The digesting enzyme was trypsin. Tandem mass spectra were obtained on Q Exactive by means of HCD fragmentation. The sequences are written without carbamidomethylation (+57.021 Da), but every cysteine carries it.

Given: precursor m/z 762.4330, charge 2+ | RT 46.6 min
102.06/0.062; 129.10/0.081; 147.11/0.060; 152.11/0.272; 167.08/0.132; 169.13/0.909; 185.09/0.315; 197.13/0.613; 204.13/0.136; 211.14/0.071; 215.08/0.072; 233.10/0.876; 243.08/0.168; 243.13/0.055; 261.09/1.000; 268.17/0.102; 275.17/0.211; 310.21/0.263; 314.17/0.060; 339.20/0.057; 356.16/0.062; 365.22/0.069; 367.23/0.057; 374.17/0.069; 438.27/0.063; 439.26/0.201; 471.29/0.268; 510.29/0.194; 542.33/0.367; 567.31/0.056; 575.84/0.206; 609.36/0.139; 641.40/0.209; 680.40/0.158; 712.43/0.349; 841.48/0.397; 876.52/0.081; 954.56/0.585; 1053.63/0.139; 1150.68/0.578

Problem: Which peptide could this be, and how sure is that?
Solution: {"EMLPVLEAVAK[Crotonyl]AGK": "strong"}

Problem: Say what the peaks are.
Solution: a1 at 102.06, y1-H2O at 129.10, y1 at 147.11, internal PV-CO at 169.13, internal PV at 197.13, y2 at 204.13, internal LP at 211.14, a2 at 233.10, b2-H2O at 243.08, internal LE at 243.13, b2 at 261.09, internal AK[Crotonyl] at 268.17, y3 at 275.17, internal LPV at 310.21, internal LEA at 314.17, internal AK[Crotonyl]A at 339.20, b3-H2O at 356.16, internal VAK[Crotonyl] at 367.23, b3 at 374.17, internal AVAK[Crotonyl] at 438.27, internal PVLE at 439.26, y4 at 471.29, internal PVLEA at 510.29, y5 at 542.33, y11(2+) at 575.84, internal PVLEAV at 609.36, y6 at 641.40, y7 at 712.43, y8 at 841.48, y9 at 954.56, y10 at 1053.63, y11 at 1150.68

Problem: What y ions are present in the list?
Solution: y1, y2, y3, y4, y5, y6, y7, y8, y9, y10 and y11.

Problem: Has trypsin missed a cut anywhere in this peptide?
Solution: Missed sites: 0.

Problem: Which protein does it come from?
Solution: Chaperonin GroEL (groEL, P0A6F7), residues 232 to 245.